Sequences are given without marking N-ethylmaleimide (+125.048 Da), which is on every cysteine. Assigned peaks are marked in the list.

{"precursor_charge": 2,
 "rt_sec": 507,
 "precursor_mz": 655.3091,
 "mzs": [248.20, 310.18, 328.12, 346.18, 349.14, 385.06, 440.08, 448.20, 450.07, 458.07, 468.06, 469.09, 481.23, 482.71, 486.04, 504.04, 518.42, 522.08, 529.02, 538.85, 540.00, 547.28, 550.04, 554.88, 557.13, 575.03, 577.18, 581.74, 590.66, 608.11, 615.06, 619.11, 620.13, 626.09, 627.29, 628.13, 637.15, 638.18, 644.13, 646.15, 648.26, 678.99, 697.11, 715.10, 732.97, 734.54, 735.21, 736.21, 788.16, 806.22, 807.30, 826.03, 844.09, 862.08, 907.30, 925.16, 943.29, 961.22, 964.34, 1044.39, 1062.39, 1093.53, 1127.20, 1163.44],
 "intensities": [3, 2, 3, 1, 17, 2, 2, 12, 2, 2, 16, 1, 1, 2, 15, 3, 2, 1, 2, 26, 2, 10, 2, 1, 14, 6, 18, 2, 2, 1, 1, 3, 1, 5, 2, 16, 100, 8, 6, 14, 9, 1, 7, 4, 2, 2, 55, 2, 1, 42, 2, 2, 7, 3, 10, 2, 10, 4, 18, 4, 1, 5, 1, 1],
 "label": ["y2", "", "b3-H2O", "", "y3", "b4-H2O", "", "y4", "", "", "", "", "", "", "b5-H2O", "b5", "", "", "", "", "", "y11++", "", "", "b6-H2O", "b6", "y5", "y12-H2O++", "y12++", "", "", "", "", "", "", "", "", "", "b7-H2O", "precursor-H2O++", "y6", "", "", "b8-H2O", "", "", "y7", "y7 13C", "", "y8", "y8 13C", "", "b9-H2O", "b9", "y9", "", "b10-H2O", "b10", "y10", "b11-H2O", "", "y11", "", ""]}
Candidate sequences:
- ESEGTASAEVTTK (prob. 99%)
PTMs: none | Elemental formula: C52H88N14O25 | Monoisotopic mass: 1308.6045 Da | Matched intensity: 57% | Bonds covered: 11 of 12 | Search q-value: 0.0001 | Observed mass: 1308.604 Da | Order not fixed by the main ion series: T12-K13

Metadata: The sample was digested using trypsin. The instrument was Orbitrap Fusion Lumos, and the fragmentation method was CID. Fragment tolerance: 0.5 m/z.